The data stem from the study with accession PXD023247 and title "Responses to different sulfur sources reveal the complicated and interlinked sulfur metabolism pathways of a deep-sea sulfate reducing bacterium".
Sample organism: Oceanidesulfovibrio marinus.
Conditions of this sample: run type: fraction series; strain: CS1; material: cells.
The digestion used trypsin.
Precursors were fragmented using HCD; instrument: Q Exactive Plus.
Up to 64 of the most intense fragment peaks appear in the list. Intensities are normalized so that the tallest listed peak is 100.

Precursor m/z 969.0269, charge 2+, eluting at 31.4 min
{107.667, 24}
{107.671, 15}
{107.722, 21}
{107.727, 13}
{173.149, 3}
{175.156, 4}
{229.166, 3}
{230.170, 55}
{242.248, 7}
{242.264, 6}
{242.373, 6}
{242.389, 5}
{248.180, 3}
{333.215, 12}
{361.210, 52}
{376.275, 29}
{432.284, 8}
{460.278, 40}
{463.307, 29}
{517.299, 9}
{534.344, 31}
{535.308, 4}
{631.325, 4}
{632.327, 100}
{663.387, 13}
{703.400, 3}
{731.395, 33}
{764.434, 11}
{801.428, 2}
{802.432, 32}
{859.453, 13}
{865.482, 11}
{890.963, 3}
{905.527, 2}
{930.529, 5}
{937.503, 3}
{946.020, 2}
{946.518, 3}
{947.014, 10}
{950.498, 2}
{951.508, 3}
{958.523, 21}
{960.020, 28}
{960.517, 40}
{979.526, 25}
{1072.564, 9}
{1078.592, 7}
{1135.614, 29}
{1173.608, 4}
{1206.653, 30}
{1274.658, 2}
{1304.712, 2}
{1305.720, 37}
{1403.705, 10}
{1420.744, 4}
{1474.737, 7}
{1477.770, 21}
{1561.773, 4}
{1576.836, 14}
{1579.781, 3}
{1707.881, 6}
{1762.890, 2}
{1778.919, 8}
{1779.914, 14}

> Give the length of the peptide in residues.
It has 15 residues.

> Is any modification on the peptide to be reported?
Yes. What should be reported: a TMT 6/10/11-plex tag on the N-terminus and a TMT 6/10/11-plex tag on K15.

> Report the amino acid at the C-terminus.
K (lysine).

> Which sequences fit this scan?
1) (tmt)-MVGDVAGVNTTEASK(tmt) (99%)

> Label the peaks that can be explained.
{"cleaved tag": 230.170, "a1": 333.215, "b1": 361.210, "y1": 376.275, "a2": 432.284, "b2": 460.278, "y2": 463.307, "b3": 517.299, "y3": 534.344, "b4": 632.327, "y4": 663.387, "a5": 703.400, "b5": 731.395, "y5": 764.434, "b6": 802.432, "b7": 859.453, "y6": 865.482, "a8": 930.529, "b8": 958.523, "precursor-H2O^2+": 960.020, "precursor-NH3^2+": 960.517, "y7": 979.526, "b9": 1072.564, "y8": 1078.592, "y9": 1135.614, "b10": 1173.608, "y10": 1206.653, "b11": 1274.658, "y11": 1305.720, "b12": 1403.705, "y12": 1420.744, "b13": 1474.737, "y13": 1477.770, "b14": 1561.773, "y14": 1576.836}

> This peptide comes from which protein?
pyruvate carboxylase (E8L03_04525, A0ABX6NCB6), residues 701 to 715; the same sequence is also encoded elsewhere (other genes: 1).

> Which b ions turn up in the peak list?
b1, b2, b3, b4, b5, b6, b7, b8, b9, b10, b11, b12, b13 and b14.